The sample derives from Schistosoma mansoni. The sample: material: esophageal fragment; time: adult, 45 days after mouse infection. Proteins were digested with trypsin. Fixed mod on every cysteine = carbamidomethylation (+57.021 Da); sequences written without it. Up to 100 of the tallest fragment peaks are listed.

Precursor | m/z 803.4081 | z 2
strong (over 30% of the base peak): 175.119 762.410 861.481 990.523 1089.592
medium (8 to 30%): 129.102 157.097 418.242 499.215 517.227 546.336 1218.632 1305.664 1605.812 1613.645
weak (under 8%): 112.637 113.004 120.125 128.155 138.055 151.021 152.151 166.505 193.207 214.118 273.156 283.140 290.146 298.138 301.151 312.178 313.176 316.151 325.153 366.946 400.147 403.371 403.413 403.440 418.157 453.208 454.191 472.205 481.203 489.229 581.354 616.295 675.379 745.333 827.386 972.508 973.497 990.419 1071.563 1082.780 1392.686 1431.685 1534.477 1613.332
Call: VGGSSEVEVSEKKDR [0.99]
Modified residues: none
Theoretical neutral mass: 1604.8006 Da
Explained intensity: 85%
Backbone bonds with an ion: 13 of 14
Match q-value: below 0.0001
Source protein: Heat shock protein HSP60, putative (A0A3Q0KC41)
Position in protein: 404-418
Taxon: Schistosoma mansoni
Observed mass: 1604.802 Da
Residues the ladder does not order: V1-G2
Peaks accounted for: [(129.102, "a2"), (157.097, "b2"), (175.119, "y1"), (214.118, "b3"), (273.156, "a4"), (283.140, "b4-18"), (290.146, "y2"), (298.138, "internal SEV-18"), (301.151, "b4"), (316.151, "internal SEV"), (418.242, "y3"), (489.229, "a6"), (499.215, "b6-18"), (517.227, "b6"), (546.336, "y4"), (616.295, "b7"), (675.379, "y5"), (745.333, "b8"), (762.410, "y6"), (861.481, "y7"), (972.508, "y8-18"), (973.497, "y8-17"), (990.523, "y8"), (1089.592, "y9"), (1218.632, "y10"), (1305.664, "y11"), (1392.686, "y12"), (1431.685, "b14"), (1605.812, "precursor")]